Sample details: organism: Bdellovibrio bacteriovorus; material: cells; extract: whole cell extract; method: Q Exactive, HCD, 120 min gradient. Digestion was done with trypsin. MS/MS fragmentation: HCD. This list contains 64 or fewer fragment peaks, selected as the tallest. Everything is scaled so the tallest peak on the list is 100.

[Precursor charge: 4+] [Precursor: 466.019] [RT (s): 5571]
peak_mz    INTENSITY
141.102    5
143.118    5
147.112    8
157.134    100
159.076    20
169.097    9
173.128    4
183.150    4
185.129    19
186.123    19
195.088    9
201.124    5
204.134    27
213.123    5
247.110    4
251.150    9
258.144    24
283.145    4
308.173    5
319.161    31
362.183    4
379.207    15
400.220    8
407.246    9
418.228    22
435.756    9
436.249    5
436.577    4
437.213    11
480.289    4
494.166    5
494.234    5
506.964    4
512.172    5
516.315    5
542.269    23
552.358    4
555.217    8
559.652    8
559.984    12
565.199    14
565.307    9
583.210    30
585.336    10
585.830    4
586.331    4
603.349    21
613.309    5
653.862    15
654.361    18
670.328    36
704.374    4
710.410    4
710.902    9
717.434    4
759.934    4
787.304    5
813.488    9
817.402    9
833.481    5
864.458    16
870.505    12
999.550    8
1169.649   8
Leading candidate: AISAVIHGLEGPIK(cm)VNGK 75%
Measured neutral mass: 1860.047 Da
Identified fragments:
157.13,a2
204.13,y2
258.14,SAV internal
603.35,y5
185.13,b2
186.12,y2-H2O
654.36,y12^2 isotope
653.86,y12^2
559.98,y16^3 isotope
870.51,y8
437.21,HGLE internal
585.34,y11^2
407.25,y7^2
435.76,y8^2
813.49,y7
400.22,y4-NH3
559.65,y16^3
999.55,y9
147.11,y1
1169.65,y11
436.25,y12^3
308.17,IHG internal
710.41,y13^2
506.96,y14^3
759.93,y14^2